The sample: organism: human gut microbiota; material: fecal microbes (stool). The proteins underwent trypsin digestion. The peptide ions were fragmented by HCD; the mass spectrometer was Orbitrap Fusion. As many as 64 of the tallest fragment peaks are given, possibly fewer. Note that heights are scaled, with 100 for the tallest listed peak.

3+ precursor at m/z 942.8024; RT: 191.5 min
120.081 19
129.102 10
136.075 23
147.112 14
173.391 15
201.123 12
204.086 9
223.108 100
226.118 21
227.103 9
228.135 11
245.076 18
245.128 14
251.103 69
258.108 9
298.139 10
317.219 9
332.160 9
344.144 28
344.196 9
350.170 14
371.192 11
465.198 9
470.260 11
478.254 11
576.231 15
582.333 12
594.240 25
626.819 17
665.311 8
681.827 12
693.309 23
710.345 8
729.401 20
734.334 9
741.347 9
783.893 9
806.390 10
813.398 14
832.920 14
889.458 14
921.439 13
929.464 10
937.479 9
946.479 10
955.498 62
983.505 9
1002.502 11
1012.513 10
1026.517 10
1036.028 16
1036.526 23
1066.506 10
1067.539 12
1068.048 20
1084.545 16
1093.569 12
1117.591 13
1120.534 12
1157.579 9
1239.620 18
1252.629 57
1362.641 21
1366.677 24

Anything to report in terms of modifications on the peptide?
No modifications to list.

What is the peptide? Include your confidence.
SYVDEVIEQVVAQNPAEPEFHQAVK
Match confidence: 99%
Close rivals: -

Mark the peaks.
147.112 y1 +K, 317.219 y3 +AV, 582.333 y5 +HQ, 729.401 y6 +F, 955.498 y8 +PE, 478.254 y8++, 1084.545 y9 +E, 1252.629 y11 +PA, 626.819 y11++, 1366.677 y12 +N, 832.920 y15++ +VAQ, 946.479 y17++ +QV, 1067.539 y19++ +IE, 251.103 b2 +SY, 350.170 b3 +V, 465.198 b4 +D, 594.240 b5 +E, 693.309 b6 +V, 806.390 b7 +I, 129.102 y1-H2O, 937.479 y8-H2O, 1002.502 y18-NH3++, 332.160 b3-H2O, 576.231 b5-H2O, 223.108 a2, 665.311 a6, 227.103 int(EP), 228.135 int(QV), 245.076 int(DE), 258.108 int(EQ), 298.139 int(PAE), 344.144 int(VDE), 371.192 int(IEQ), 470.260 int(VIEQ), 120.081 immonium F, 136.075 immonium Y, 1068.048 y19++ isotope

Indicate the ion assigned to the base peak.
The peak at m/z 223.108 is the ion a2, which here means the first 2 residues (SY), charge 1+, minus CO.

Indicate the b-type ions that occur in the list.
b2, b3, b4, b5, b6 and b7.

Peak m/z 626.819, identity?
The peak at m/z 626.819 is y11++: the last 11 residues (PAEPEFHQAVK), charge 2+.